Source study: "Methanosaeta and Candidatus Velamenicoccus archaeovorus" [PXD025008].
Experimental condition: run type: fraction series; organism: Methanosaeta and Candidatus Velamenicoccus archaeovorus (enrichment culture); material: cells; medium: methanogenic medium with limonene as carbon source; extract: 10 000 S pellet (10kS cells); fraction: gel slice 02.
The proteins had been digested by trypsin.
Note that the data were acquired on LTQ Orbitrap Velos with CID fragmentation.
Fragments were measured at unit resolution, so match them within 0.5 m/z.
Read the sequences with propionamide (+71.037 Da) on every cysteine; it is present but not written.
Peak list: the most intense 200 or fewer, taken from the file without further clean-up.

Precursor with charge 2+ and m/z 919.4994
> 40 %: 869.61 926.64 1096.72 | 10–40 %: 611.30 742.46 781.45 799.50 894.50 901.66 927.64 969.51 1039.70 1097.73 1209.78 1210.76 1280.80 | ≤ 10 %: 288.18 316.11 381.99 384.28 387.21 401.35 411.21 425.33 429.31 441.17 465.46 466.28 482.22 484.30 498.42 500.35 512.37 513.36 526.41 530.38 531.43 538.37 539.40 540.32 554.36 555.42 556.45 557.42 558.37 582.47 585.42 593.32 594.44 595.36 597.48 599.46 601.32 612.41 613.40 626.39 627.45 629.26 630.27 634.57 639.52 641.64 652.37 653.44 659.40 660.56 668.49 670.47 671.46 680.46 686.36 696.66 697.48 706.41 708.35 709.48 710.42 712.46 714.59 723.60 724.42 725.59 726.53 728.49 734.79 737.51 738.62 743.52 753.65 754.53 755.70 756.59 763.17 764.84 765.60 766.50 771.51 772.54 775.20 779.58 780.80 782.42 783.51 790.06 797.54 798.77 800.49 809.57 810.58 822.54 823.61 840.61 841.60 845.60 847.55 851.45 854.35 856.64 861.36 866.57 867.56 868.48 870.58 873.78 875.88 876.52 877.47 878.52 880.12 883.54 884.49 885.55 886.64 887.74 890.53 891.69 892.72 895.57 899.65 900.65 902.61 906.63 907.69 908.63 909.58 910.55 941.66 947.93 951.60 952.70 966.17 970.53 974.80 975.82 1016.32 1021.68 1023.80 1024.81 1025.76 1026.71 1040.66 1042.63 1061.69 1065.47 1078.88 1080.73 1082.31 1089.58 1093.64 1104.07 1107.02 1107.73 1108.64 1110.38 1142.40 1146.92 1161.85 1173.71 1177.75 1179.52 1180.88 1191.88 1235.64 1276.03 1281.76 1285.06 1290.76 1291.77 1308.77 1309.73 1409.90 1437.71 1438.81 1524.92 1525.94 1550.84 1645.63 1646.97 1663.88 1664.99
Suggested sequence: ELADEALGLGPLEELLR
Confidence in the match: 99%
Not ruled out: none found
Chemical formula: C81H136N20O28
Mass error: +0.5 ppm
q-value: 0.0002
Order not shown by the fragments: E1-A3, D4-E5, P11-L12, E14-L15
Peaks accounted for: y4 530.38; y4 M+1 531.43; b5-H2O 540.32; b5 558.37; b6-H2O 611.30; b6-H2O M+1 612.41; b6 629.26; b6 M+1 630.27; y5 659.40; y5 M+1 660.56; a7 714.59; b7-H2O 724.42; b7-H2O M+1 725.59; b7 742.46; b7 M+1 743.52; y6-H2O 754.53; y6-H2O M+1 755.70; y14²⁺ 763.17; b8-H2O 781.45; b8-H2O M+1 782.42; b8 799.50; b8 M+1 800.49; y7 869.61; y7 M+1 870.58; b9-H2O 894.50; b9-H2O M+1 895.57; y8-H2O 908.63; y8-NH3 909.58; y8 926.64; y8 M+1 927.64; b10-H2O 951.60; b10-H2O M+1 952.70; b10 969.51; b10 M+1 970.53; y9 1039.70; y9 M+1 1040.66; y10 1096.72; y10 M+1 1097.73; y11 1209.78; y11 M+1 1210.76; y12 1280.80; y12 M+1 1281.76; b13 1308.77; b13 M+1 1309.73; b15 1550.84; b16 1663.88; b16 M+1 1664.99